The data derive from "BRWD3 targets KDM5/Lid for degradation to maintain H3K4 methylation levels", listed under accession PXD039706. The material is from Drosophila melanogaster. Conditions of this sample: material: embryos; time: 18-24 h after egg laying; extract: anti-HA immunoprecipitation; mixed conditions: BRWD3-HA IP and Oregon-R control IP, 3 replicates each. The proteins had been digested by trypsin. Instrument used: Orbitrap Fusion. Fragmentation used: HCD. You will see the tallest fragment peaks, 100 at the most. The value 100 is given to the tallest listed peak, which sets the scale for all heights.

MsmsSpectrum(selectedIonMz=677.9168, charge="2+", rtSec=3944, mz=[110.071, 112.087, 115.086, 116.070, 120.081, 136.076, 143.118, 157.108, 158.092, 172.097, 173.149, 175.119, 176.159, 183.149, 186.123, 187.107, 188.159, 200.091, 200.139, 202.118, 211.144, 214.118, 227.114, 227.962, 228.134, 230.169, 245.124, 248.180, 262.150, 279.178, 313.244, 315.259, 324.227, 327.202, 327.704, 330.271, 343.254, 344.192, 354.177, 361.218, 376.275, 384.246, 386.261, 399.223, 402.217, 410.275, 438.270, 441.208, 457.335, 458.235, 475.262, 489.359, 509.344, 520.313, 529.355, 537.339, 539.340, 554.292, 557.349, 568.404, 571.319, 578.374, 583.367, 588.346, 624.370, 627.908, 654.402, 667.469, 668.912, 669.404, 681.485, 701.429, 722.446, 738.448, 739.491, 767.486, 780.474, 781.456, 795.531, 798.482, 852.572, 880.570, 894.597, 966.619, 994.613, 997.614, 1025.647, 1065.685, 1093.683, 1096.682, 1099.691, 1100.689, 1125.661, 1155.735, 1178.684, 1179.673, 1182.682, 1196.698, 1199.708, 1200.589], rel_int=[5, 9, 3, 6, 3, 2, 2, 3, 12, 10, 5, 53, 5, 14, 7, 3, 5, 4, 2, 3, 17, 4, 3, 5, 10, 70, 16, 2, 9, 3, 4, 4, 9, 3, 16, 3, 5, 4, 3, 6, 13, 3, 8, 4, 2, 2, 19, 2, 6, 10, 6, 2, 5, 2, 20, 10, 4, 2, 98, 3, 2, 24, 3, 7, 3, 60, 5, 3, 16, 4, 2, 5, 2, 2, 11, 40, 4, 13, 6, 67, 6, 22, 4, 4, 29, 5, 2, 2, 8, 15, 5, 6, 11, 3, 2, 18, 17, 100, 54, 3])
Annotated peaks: 175.12 = y1, 262.15 = y2, 361.22 = y3, 475.26 = y4, 588.35 = y5, 701.43 = y6, 798.48 = y7, 557.35 = b2, 654.40 = b3, 767.49 = b4, 384.25 = b4^2+, 880.57 = b5, 994.61 = b6, 1093.68 = b7, 157.11 = y1-H2O, 158.09 = y1-NH3, 245.12 = y2-NH3, 344.19 = y3-NH3, 458.24 = y4-NH3, 571.32 = y5-NH3, 780.47 = y7-H2O, 781.46 = y7-NH3, 539.34 = b2-H2O, 529.36 = a2, 739.49 = a4, 852.57 = a5, 966.62 = a6, 1065.69 = a7, 668.91 = p-H2O^2+, 669.40 = p-NH3^2+, 324.23 = int(PLL), 327.20 = int(LNV), 438.27 = int(PLLN), 537.34 = int(PLLNV), 624.37 = int(PLLNVS), 112.09 = imm R-NH3, 230.17 = tag ion
Proposed peptides: {"[+229.1629]-VK[+100.0160]PLLNVSR": "90%"}
Mods: a TMT 6/10/11-plex tag on the N-terminus and succinylation on K2 | Molecular formula: C58[13C]4H108N15[15N]O17 | Theoretical neutral mass: 1353.8183 Da | Share of listed intensity explained: 52% | Measured neutral mass: 1353.819 Da | Order not shown by the fragments: V1-K2